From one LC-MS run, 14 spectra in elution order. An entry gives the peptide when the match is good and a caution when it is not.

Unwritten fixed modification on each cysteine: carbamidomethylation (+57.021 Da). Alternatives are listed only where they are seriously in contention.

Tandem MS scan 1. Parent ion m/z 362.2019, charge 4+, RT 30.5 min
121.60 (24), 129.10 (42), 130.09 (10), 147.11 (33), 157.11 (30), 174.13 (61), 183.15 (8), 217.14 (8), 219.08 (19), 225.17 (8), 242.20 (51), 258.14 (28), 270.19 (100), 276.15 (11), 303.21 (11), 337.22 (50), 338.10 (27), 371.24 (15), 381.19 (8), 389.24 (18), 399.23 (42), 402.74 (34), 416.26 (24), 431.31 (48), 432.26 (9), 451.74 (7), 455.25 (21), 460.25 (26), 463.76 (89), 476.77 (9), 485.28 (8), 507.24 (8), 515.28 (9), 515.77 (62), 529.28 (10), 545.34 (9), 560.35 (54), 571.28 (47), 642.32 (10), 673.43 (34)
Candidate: RIEQDMLEKRK, probability 99%
Calculated mass: 1444.7820 Da
Mass error: -2.4 ppm
From protein: Nexilin (NEXN, Q0ZGT2)
Order taken from the database: R1-I2
Fragment annotation: {"y1": 147.11, "y2": 303.21, "y3": 431.31, "y4": 560.35, "y5": 673.43, "y5^2+": 337.22, "y6^2+": 402.74, "y7^2+": 460.25, "b2": 270.19, "b3": 399.23, "b5": 642.32, "y1-H2O": 129.10, "y1-NH3": 130.09, "y7-NH3^2+": 451.74, "y8-H2O^2+": 515.28, "y8-NH3^2+": 515.77, "a2": 242.20, "a3": 371.24, "EK internal": 258.14}

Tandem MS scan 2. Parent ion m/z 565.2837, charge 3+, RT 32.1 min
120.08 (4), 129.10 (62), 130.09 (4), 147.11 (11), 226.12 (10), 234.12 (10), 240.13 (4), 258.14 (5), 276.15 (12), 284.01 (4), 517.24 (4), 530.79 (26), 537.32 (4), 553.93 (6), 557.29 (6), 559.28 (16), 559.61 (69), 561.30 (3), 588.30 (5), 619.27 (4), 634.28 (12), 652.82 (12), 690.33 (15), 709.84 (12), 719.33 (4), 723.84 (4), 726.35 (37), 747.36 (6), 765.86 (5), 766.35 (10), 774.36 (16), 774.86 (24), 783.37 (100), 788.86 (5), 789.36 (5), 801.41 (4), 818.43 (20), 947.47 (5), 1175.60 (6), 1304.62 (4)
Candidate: KNFEDLEKEREEK, probability 99%
Calculated mass: 1692.8319 Da
Mass error: -1.5 ppm
From protein: Nexilin (NEXN, Q0ZGT2)
Order taken from the database: R10-E11
Fragment annotation: {"y1": 147.11, "y2": 276.15, "y4": 561.30, "y5": 690.33, "y6": 818.43, "y7": 947.47, "y8^2+": 530.79, "y9": 1175.60, "y9^2+": 588.30, "y10": 1304.62, "y10^2+": 652.82, "y11^2+": 726.35, "y12^2+": 783.37, "b5": 634.28, "b6": 747.36, "b11^2+": 709.84, "b12^2+": 774.36, "y1-H2O": 129.10, "y1-NH3": 130.09, "y2-H2O": 258.14, "y6-NH3": 801.41, "y12-NH3^2+": 774.86, "b2-NH3": 226.12, "b12-NH3^2+": 765.86, "prec-H2O^3+": 559.28, "prec-NH3^3+": 559.61, "imm F": 120.08}

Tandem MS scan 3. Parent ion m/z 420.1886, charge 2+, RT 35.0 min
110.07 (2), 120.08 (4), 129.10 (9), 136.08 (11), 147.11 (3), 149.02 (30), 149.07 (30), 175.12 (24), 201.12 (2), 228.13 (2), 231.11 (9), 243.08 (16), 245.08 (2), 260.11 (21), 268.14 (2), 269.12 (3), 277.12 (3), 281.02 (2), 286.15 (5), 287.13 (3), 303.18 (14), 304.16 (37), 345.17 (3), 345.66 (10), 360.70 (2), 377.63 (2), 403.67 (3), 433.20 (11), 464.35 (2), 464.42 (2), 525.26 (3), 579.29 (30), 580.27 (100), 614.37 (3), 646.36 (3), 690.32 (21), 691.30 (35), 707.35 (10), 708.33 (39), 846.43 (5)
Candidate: MQFEQ(deam)R, probability 99%
Calculated mass: 838.3643 Da
Mass error: -2.0 ppm
From protein: Nexilin (NEXN, Q0ZGT2)
Order taken from the database: none
Fragment annotation: {"y1": 175.12, "y2": 304.16, "y3": 433.20, "y4": 580.27, "y5": 708.33, "b2": 260.11, "y2-H2O": 286.15, "y2-NH3": 287.13, "y5-H2O": 690.32, "y5-NH3": 691.30, "y5-H2O^2+": 345.66, "b2-NH3": 243.08, "FE internal": 277.12, "imm F": 120.08}

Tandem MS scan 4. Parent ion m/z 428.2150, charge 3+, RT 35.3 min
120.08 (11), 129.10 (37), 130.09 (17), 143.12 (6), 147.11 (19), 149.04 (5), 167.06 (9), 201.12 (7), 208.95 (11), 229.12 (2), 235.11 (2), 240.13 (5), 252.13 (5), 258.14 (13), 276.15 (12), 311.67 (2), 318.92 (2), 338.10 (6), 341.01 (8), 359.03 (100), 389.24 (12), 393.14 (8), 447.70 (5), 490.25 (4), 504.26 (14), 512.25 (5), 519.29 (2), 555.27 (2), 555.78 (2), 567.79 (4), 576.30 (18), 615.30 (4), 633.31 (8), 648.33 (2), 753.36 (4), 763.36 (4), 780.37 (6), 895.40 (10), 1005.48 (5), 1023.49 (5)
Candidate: MKKN(deam)FEDLEK, probability 99%
Calculated mass: 1281.6275 Da
Mass error: -3.4 ppm
From protein: Nexilin (NEXN, Q0ZGT2)
Order taken from the database: none
Fragment annotation: {"y1": 147.11, "y2": 276.15, "y3": 389.24, "y4": 504.26, "y5": 633.31, "y6": 780.37, "y7": 895.40, "y8": 1023.49, "y8^2+": 512.25, "y9^2+": 576.30, "b4^2+": 252.13, "b7^2+": 447.70, "y1-H2O": 129.10, "y1-NH3": 130.09, "y2-H2O": 258.14, "y5-H2O": 615.30, "y6-NH3": 763.36, "y8-H2O": 1005.48, "y9-NH3^2+": 567.79, "DL-CO internal": 201.12, "DL internal": 229.12, "KKN(deam)F internal": 519.29, "imm F": 120.08}

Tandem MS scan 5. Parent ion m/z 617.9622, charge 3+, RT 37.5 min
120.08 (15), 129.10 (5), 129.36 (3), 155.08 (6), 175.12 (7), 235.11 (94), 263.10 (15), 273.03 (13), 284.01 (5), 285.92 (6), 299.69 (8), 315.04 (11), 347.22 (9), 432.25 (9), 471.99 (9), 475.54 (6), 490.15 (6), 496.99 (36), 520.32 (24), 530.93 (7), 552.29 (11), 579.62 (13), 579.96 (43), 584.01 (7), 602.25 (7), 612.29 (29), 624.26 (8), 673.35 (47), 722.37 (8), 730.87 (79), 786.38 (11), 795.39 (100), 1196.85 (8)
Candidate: N(deam)FEDLEKEREEKER, probability 90%
Calculated mass: 1850.8646 Da
Mass error: +0.1 ppm
From protein: Nexilin (NEXN, Q0ZGT2)
Order taken from the database: L5-E6, K7-E11, K12-E13
Fragment annotation: {"y1": 175.12, "y3": 432.25, "y8^2+": 552.29, "y10^2+": 673.35, "y11^2+": 730.87, "y12^2+": 795.39, "y13^3+": 579.62, "b2": 263.10, "y12-H2O^2+": 786.38, "b4-NH3": 490.15, "b5-H2O": 602.25, "a2": 235.11, "prec-NH3^3+": 612.29, "imm F": 120.08}

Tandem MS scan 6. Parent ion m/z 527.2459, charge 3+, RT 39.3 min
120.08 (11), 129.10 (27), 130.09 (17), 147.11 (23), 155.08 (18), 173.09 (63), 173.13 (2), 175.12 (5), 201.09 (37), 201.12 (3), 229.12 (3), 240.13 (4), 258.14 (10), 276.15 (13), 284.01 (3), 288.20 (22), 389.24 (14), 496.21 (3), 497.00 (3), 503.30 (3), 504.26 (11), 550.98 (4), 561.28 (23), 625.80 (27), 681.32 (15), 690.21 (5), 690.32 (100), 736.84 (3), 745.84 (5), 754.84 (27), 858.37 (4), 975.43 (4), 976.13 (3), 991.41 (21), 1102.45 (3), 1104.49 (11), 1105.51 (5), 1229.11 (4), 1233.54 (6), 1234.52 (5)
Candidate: VTEEFFHQ(deam)GDIEK, probability 99%
Calculated mass: 1578.7202 Da
Mass error: -2.7 ppm
From protein: High affinity 3',5'-cyclic-AMP phosphodiesterase 7A (PDE7A, Q13946)
Order taken from the database: V1-T2, E3-H7
Fragment annotation: {"y1": 147.11, "y2": 276.15, "y3": 389.24, "y4": 504.26, "y5": 561.28, "y6": 690.32, "b2": 201.12, "y1-H2O": 129.10, "y1-NH3": 130.09, "y2-H2O": 258.14, "y9-NH3": 1104.49, "y10-NH3": 1233.54, "a2": 173.13, "DI internal": 229.12, "imm F": 120.08}

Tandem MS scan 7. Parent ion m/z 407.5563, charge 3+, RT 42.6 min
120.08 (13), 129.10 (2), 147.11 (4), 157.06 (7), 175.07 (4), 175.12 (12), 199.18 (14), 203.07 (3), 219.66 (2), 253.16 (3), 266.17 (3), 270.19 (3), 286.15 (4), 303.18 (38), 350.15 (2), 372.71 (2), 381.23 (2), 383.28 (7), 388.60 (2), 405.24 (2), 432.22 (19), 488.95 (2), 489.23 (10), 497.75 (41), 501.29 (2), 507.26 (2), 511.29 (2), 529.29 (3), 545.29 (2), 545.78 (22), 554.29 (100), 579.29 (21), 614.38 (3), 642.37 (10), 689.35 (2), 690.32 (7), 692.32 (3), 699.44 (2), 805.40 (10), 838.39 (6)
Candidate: LLRMQFEQR, probability 99%
Calculated mass: 1219.6496 Da
Mass error: -2.0 ppm
From protein: Nexilin (NEXN, Q0ZGT2)
Order taken from the database: M4-Q5
Fragment annotation: {"y1": 175.12, "y2": 303.18, "y3": 432.22, "y4": 579.29, "y6": 838.39, "y7^2+": 497.75, "y8^2+": 554.29, "b3": 383.28, "b5": 642.37, "y2-NH3": 286.15, "y5-NH3": 690.32, "y7-NH3^2+": 489.23, "y8-H2O^2+": 545.29, "y8-NH3^2+": 545.78, "a2": 199.18, "a5": 614.38, "LR internal": 270.19, "LRMQ internal": 529.29, "imm F": 120.08}

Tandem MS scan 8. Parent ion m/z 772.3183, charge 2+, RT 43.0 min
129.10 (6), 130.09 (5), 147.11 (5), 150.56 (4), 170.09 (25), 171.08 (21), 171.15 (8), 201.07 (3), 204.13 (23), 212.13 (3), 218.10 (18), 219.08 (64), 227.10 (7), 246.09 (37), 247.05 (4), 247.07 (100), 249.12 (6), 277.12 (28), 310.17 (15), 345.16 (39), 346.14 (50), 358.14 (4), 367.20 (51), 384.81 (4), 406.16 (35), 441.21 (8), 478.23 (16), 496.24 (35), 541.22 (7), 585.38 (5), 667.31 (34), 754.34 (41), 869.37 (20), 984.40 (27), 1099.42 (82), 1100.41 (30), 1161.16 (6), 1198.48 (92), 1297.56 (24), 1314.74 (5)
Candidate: N(deam)MVVDDDSPEMYK, probability 98%
Calculated mass: 1542.6218 Da
Mass error: +0.2 ppm
From protein: Nexilin (NEXN, Q0ZGT2)
Order taken from the database: N1-M2, P9-E10
Fragment annotation: {"y1": 147.11, "y2": 310.17, "y3": 441.21, "y5": 667.31, "y6": 754.34, "y7": 869.37, "y8": 984.40, "y9": 1099.42, "y10": 1198.48, "y11": 1297.56, "b2": 247.07, "b3": 346.14, "y1-H2O": 129.10, "y1-NH3": 130.09, "a2": 219.08, "PE internal": 227.10, "PEM internal": 358.14}

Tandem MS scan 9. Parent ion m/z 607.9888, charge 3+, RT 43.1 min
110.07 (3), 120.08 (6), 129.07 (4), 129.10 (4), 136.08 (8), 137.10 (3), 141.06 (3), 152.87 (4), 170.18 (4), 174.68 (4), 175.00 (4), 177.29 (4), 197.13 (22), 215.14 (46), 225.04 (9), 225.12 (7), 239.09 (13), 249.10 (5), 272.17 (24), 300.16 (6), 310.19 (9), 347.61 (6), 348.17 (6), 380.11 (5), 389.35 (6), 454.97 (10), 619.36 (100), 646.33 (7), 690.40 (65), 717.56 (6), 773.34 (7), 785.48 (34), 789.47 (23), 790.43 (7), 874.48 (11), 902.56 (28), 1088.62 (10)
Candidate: ELSSSTQGELVAPLHPR at M+1, probability 90%
Calculated mass: 1819.9428 Da
From protein: Pleckstrin homology domain-containing family G member 3 (PLEKHG3, A1L390)
Order taken from the database: E1-Q7, G8-E9, P13-H15, P16-R17
Fragment annotation: {"y2": 272.17, "y5": 619.36, "y5^2+": 310.19, "y6": 690.40, "y7": 789.47, "y8": 902.56, "y10": 1088.62, "b2-H2O": 225.12, "b8-NH3": 773.34, "a2": 215.14, "GEL internal": 300.16, "imm H": 110.07}

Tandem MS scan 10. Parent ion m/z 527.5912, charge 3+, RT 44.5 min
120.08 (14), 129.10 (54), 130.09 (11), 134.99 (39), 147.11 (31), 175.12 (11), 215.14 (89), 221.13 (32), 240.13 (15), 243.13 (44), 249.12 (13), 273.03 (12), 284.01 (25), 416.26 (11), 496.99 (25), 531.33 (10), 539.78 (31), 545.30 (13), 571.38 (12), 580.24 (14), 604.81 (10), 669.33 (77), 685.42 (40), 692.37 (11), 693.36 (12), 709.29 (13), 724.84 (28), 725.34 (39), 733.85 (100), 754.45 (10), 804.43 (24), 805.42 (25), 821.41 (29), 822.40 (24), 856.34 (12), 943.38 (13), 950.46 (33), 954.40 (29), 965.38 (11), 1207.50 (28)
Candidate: LEMEKQ(deam)EFEQLR, probability 95%
Calculated mass: 1579.7552 Da
Mass error: -2.2 ppm
From protein: Nexilin (NEXN, Q0ZGT2)
Order taken from the database: L1-E2, M3-E4, Q10-L11
Fragment annotation: {"y1": 175.12, "y3": 416.26, "y4": 545.30, "y5": 692.37, "y6": 821.41, "y7": 950.46, "y8^2+": 539.78, "b2": 243.13, "y11-H2O^2+": 725.34, "a2": 215.14, "imm F": 120.08}

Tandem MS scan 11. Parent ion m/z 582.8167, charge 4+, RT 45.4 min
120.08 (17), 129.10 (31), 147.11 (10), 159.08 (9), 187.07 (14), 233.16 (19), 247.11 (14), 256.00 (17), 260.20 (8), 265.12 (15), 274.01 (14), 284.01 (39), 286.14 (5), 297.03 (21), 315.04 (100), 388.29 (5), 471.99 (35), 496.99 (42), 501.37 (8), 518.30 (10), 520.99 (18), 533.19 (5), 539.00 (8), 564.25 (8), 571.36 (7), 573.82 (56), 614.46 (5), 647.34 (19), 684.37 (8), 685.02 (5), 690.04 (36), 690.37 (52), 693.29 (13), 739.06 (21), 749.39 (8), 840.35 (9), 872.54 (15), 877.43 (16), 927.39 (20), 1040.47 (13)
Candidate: IFKGYRPGKLKLSFEEMER, probability 90%
Calculated mass: 2327.2460 Da
Mass error: -3.6 ppm
From protein: Nexilin (NEXN, Q0ZGT2)
Order taken from the database: G4-K11, E16-R19
Fragment annotation: {"y4": 564.25, "y5": 693.29, "y6": 840.35, "y7": 927.39, "y8": 1040.47, "y16^3+": 647.34, "y17^3+": 690.04, "y18^3+": 739.06, "a2": 233.16, "imm F": 120.08, "y17^3+ 13C": 690.37}

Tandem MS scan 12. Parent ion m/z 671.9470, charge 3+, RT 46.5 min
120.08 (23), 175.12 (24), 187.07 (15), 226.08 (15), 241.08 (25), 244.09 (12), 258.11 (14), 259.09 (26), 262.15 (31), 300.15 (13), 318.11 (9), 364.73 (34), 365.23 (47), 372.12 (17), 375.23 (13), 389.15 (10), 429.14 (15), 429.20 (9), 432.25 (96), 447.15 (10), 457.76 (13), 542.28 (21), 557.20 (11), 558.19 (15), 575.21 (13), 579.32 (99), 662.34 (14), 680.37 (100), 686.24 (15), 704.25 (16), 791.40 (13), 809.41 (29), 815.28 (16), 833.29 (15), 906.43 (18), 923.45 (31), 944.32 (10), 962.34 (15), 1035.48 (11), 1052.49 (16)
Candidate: QEMGEEEEENETFGLSR, probability 99%
Calculated mass: 2012.8269 Da
Mass error: -3.8 ppm
From protein: Nexilin (NEXN, Q0ZGT2)
Order taken from the database: Q1-E2, G4-E5
Fragment annotation: {"y1": 175.12, "y2": 262.15, "y3": 375.23, "y4": 432.25, "y5": 579.32, "y6": 680.37, "y7": 809.41, "y8": 923.45, "y9": 1052.49, "b2": 258.11, "b3": 389.15, "b5": 575.21, "b6": 704.25, "b7": 833.29, "b8": 962.34, "y7-H2O": 791.40, "y8-NH3": 906.43, "y9-NH3": 1035.48, "b2-NH3": 241.08, "b3-NH3": 372.12, "b4-NH3": 429.14, "b5-H2O": 557.20, "b5-NH3": 558.19, "b6-H2O": 686.24, "b7-H2O": 815.28, "b8-H2O": 944.32, "GE internal": 187.07, "EN-H2O internal": 226.08, "EN internal": 244.09, "EE internal": 259.09, "EMG internal": 318.11, "EMGE internal": 447.15, "imm F": 120.08}

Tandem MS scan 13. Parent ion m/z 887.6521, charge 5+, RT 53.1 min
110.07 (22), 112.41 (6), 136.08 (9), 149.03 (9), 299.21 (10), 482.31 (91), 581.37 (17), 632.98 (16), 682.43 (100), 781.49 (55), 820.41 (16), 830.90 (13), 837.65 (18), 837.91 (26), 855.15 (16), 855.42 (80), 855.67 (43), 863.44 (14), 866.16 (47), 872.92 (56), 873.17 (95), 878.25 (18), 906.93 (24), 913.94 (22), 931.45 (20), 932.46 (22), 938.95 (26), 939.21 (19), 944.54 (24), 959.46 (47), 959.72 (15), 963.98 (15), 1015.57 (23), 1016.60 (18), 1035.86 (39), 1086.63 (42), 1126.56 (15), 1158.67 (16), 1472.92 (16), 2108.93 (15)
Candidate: MQGKVVLAETTTAHATLTGLHYYHQDWSHAAAYVTVPPLR, probability 60%
Fragment annotation: {"y4": 482.31, "y5": 581.37, "y6": 682.43, "y7": 781.49, "y8": 944.54, "y9": 1015.57, "y10": 1086.63, "y24^3+": 932.46, "y30^3+": 1126.56, "b16^2+": 820.41, "imm H": 110.07, "imm Y": 136.08}

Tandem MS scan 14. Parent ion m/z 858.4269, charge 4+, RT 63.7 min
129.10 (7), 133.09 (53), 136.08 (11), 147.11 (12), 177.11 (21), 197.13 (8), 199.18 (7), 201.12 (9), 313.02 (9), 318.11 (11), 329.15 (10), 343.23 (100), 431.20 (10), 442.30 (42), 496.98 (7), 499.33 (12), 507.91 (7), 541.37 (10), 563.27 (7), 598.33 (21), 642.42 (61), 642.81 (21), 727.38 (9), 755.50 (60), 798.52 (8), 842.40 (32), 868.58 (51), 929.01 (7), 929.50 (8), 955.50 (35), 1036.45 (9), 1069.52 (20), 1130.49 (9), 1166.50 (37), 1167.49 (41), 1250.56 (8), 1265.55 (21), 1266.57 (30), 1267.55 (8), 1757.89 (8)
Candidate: RAEQIEDINNTGTESASEEGDDSLLITVVPVK at M+1, probability 90%
Calculated mass: 3428.6795 Da
From protein: Nexilin (NEXN, Q0ZGT2)
Order taken from the database: R1-I5, I8-N9, N10-T11, G12-L24, P30-V31
Fragment annotation: {"y1": 147.11, "y3": 343.23, "y4": 442.30, "y5": 541.37, "y6": 642.42, "y7": 755.50, "y8": 868.58, "b5": 598.33, "b6": 727.38, "b7": 842.40, "b9": 1069.52, "b11^2+": 642.81, "y1-H2O": 129.10, "VP internal": 197.13, "SL internal": 201.12, "AEQ internal": 329.15}

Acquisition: The sample comes from Homo sapiens. Protein digestion was performed with trypsin. Fragmented by HCD.